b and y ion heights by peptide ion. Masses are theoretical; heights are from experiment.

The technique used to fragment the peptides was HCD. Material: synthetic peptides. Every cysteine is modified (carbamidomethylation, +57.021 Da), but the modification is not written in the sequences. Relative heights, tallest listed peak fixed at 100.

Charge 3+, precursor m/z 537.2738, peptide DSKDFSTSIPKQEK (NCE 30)
147.113	14	y(1)
203.066	5	b(2)
315.184	44	y(5)++
371.727	4	y(6)++
404.214	7	y(3)
415.243	2	y(7)++
434.688	2	b(8)++
446.188	4	b(4)
465.766	3	y(8)++
509.282	4	y(9)++
532.309	6	y(4)
582.817	6	y(10)++
593.257	6	b(5)
629.362	100	y(5)
640.330	22	y(11)++
680.289	5	b(6)
704.378	11	y(12)++
742.446	5	y(6)
781.336	4	b(7)
829.478	9	y(7)
868.368	15	b(8)

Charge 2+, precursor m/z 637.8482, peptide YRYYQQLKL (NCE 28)
132.102	1	y(1)
260.197	32	y(2)
320.172	4	b(2)
373.281	6	y(3)
387.682	10	b(5)++
451.711	15	b(6)++
483.235	1	b(3)
501.340	2	y(4)
508.253	4	b(7)++
572.301	5	b(8)++
646.298	8	b(4)
774.357	24	b(5)
792.461	1	y(6)
902.416	55	b(6)
955.525	4	y(7)
1015.500	100	b(7)
1143.595	3	b(8)

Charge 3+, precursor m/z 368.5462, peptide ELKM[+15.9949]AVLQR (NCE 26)
175.119	25	y(1)
208.634	4	y(3)++
303.178	29	y(2)
416.262	100	y(3)
431.252	2	y(7)++
465.260	9	b(8)++
515.330	8	y(4)
586.367	3	y(5)
589.301	7	b(5)
688.370	4	b(6)

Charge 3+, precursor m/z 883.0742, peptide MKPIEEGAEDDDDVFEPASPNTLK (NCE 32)
147.113	5	y(1)
260.143	10	b(2)
260.197	2	y(2)
286.674	1	y(5)++
361.245	2	y(3)
414.235	29	y(8)++
470.280	1	b(4)
475.287	1	y(4)
572.340	32	y(5)
599.322	3	b(5)
608.264	1	b(11)++
659.372	20	y(6)
665.777	2	b(12)++
723.290	14	b(13)++
728.365	4	b(6)
730.409	12	y(7)
772.825	1	b(14)++
785.386	2	b(7)
827.462	100	y(8)
856.423	3	b(8)
956.505	16	y(9)
985.466	4	b(9)
1100.493	2	b(10)
1103.573	24	y(10)
1215.520	2	b(11)
1330.547	2	b(12)
1445.574	13	b(13)
1544.642	7	b(14)
1820.753	2	b(16)

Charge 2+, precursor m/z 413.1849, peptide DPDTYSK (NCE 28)
147.113	42	y(1)
213.087	18	b(2)
234.145	43	y(2)
328.114	5	b(3)
355.671	100	y(6)++
397.208	15	y(3)
498.256	29	y(4)
613.283	78	y(5)
710.336	28	y(6)

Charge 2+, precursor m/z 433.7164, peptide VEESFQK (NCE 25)
147.113	17	y(1)
229.118	56	b(2)
509.272	18	y(4)
638.314	100	y(5)
767.357	71	y(6)

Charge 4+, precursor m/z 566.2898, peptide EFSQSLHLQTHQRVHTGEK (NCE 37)
147.113	41	y(1)
276.155	6	y(2)
276.156	6	y(7)+++
277.118	6	b(2)
333.177	21	y(3)
398.211	5	y(10)+++
434.225	26	y(4)
477.759	8	y(8)++
478.592	4	y(12)+++
524.278	85	y(13)+++
546.289	17	y(9)++
561.973	12	y(14)+++
571.283	14	y(5)
590.983	27	y(15)+++
596.813	29	y(10)++
610.312	5	b(15)+++
660.842	37	y(11)++
662.680	51	y(17)+++
670.352	6	y(6)
717.384	100	y(12)++
785.914	74	y(13)++
826.453	8	y(7)
842.456	10	y(14)++
885.972	36	y(15)++
954.512	11	y(8)
1091.570	4	y(9)
1192.618	8	y(10)
1320.677	7	y(11)
1433.761	5	y(12)

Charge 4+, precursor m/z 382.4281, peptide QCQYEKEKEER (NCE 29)
175.119	100	y(1)
289.096	17	b(2)
304.162	70	y(2)
345.674	11	y(5)++
370.852	17	y(8)+++
409.722	67	y(6)++
433.204	71	y(3)
466.882	10	y(10)+++
474.243	71	y(7)++
555.775	56	y(8)++
561.299	43	y(4)
690.342	45	y(5)
818.437	12	y(6)

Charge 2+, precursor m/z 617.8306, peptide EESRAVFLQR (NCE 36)
175.119	54	y(1)
259.092	6	b(2)
303.178	8	y(2)
410.203	1	b(7)++
416.262	10	y(3)
488.788	100	y(8)++
502.226	12	b(4)
553.309	23	y(9)++
563.330	41	y(4)
573.263	2	b(5)
662.398	27	y(5)
672.331	16	b(6)
733.436	44	y(6)
819.400	30	b(7)
932.484	23	b(8)
1060.542	15	b(9)

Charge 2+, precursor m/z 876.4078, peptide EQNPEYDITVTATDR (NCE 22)
175.119	27	y(1)
258.108	63	b(2)
372.151	39	b(3)
382.201	27	y(7)++
462.231	37	y(4)
563.278	71	y(5)
690.836	96	y(12)++
747.857	41	y(13)++
763.394	71	y(7)
991.505	71	y(9)
1154.569	62	y(10)
1380.664	100	y(12)

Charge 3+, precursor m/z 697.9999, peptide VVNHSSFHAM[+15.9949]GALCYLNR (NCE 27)
199.144	33	b(2)
454.722	33	b(8)++
490.241	31	b(9)++
563.759	29	b(10)++
592.269	7	b(11)++
592.781	9	y(10)++
627.788	27	b(12)++
661.311	19	y(11)++
684.330	11	b(13)++
725.340	36	y(5)
734.845	9	y(12)++
778.361	20	y(13)++
821.877	71	y(14)++
838.424	35	y(6)
890.406	73	y(15)++
908.437	9	b(8)
909.461	10	y(7)
947.428	100	y(16)++
966.483	39	y(8)
1113.518	21	y(9)

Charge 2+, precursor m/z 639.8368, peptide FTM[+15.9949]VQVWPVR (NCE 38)
175.119	58	y(1)
249.123	22	b(2)
274.187	4	y(2)
371.240	92	y(3)
396.159	19	b(3)
495.227	7	b(4)
557.319	73	y(4)
623.286	7	b(5)
656.388	63	y(5)
784.446	100	y(6)
883.515	81	y(7)
1030.550	11	y(8)